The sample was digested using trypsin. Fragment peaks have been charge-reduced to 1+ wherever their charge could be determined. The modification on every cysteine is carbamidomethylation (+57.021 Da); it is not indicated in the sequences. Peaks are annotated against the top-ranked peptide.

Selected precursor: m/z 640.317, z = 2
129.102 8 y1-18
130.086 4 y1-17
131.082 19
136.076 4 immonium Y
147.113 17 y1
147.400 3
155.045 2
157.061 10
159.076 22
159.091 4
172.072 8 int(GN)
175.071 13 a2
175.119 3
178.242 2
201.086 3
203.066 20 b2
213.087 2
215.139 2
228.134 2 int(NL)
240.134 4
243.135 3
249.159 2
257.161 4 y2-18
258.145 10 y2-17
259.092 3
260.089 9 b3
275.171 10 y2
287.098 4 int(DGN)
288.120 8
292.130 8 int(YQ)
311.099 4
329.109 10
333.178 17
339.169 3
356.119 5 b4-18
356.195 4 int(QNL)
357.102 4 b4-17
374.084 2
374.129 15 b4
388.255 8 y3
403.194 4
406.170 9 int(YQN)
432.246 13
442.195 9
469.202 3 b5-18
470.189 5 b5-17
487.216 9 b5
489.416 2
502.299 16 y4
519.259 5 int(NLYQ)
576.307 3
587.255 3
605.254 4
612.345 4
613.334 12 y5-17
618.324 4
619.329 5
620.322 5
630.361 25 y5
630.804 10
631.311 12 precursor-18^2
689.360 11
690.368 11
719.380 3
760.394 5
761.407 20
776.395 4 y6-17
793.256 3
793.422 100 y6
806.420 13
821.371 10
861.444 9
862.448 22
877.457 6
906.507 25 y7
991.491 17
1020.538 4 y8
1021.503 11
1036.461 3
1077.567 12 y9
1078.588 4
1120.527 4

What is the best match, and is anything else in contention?
#1 SDGNLYQNLQK (near certain)

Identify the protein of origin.
Acyl-coenzyme A oxidase (LOC113508797, A0A7E5X5H0, Trichoplusia ni), residues 654 to 664.

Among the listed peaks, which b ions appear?
b2, b3, b4 and b5.

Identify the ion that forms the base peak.
It is y6 at m/z 793.422: the last 6 residues (YQNLQK), charge 1+.